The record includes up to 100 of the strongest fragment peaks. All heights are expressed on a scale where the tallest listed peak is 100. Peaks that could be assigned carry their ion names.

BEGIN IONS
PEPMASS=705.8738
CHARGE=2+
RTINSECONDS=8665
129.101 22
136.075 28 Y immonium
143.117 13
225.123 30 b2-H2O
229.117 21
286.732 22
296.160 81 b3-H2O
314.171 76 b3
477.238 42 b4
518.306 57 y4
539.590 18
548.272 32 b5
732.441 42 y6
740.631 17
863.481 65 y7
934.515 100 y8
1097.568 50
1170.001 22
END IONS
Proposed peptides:
1. [Formyl]-LTAYAMTIPFVR (prob. 0.40)
Observed mass: 1409.733 Da

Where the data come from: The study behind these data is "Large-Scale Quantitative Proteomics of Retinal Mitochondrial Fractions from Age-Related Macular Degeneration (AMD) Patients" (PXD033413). organism=Homo sapiens. enzyme=trypsin. Source instrument: Orbitrap Fusion Lumos.